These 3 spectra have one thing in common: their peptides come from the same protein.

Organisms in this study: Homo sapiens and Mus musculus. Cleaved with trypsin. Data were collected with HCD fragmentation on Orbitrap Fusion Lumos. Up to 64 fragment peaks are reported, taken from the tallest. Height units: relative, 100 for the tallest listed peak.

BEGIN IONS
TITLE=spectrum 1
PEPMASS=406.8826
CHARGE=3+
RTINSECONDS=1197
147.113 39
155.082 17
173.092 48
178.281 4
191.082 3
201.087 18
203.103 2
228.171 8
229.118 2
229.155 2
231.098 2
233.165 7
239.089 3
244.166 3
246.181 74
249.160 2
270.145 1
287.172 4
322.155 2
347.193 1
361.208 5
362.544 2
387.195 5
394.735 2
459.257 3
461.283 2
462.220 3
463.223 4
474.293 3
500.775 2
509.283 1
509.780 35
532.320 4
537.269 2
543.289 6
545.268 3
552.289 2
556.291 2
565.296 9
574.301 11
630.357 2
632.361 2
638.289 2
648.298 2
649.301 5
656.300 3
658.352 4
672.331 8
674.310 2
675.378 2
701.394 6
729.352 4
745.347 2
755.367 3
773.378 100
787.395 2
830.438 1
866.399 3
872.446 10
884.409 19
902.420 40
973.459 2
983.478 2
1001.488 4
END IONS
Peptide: AETERSALDVK
Match confidence: very strong
Annotated peaks:
mz,ion
147.113,y1+
173.092,a2+
201.087,b2+
203.103,int. ET-CO
228.171,y2-H2O+
229.118,int. LD
229.155,y2-NH3+
231.098,int. ET
246.181,y2+
361.208,y3+
394.735,y7++
459.257,y8++
474.293,y4+
500.775,y9-H2O++
509.780,y9++
565.296,y10-H2O++
574.301,y10++
632.361,y6+
656.300,b6-H2O+
674.310,b6+
745.347,b7+
973.459,b9+

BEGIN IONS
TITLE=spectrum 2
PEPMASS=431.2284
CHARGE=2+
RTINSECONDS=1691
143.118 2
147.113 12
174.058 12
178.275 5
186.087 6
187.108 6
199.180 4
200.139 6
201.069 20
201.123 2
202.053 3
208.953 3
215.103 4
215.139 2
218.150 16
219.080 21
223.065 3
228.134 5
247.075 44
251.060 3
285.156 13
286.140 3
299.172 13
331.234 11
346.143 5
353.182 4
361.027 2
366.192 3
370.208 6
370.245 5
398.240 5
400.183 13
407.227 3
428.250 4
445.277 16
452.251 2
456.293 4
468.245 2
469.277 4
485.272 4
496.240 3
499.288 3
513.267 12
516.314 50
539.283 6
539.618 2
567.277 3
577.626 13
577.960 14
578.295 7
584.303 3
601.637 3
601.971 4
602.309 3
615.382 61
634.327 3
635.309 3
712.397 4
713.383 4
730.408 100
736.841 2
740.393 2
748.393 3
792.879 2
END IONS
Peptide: MDVANLAK
Match confidence: very strong
Annotated peaks:
mz,ion
147.113,y1+
186.087,int. AN
187.108,int. DV-CO
200.139,y2-H2O+
201.123,y2-NH3+
215.103,int. DV
218.150,y2+
219.080,a2+
228.134,int. NL
247.075,b2+
285.156,int. VAN
286.140,int. DVA
299.172,int. ANL
331.234,y3+
346.143,b3+
370.208,int. ANLA
398.240,int. VANL
400.183,int. DVAN
428.250,y4-NH3+
445.277,y4+
499.288,y5-NH3+
516.314,y5+
615.382,y6+
712.397,y7-H2O+
713.383,y7-NH3+
730.408,y7+

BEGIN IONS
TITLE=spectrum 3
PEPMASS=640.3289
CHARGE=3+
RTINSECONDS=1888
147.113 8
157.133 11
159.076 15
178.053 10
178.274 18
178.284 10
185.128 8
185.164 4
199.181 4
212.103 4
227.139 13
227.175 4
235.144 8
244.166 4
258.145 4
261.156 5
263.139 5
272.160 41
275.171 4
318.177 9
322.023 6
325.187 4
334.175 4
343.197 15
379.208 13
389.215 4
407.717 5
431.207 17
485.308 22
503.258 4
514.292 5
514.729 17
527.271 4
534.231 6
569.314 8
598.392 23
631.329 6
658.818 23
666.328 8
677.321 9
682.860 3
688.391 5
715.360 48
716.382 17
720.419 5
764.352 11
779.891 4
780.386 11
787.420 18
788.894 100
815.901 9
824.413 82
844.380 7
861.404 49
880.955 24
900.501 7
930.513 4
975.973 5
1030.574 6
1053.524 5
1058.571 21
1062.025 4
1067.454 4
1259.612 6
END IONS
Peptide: SALAFLNRGQPSSSNAGNK
Match confidence: very strong
Annotated peaks:
mz,ion
147.113,y1+
157.133,int. AL-CO
159.076,b2+
185.128,int. AL
244.166,a3+
261.156,y2+
272.160,b3+
318.177,y3+
325.187,b4-H2O+
343.197,b4+
389.215,y4+
431.207,y9++
503.258,y5+
569.314,b11-H2O++
658.818,y13++
677.321,y7+
715.360,y14++
764.352,y8+
779.891,y15-H2O++
780.386,y15-NH3++
788.894,y15++
815.901,y16-NH3++
824.413,y16++
844.380,y9-NH3+
861.404,y9+
880.955,y17++
930.513,b9+
1030.574,a10+
1058.571,b10+

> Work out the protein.
Rac GTPase-activating protein 1 (RACGAP1, Q9H0H5, Homo sapiens).

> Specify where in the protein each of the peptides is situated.
AETERSALDVK (61-71), SALAFLNRGQPSSSNAGNK (123-141), MDVANLAK (491-498).

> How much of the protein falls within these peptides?
The coverage comes to 38 of 632 residues, or 6%.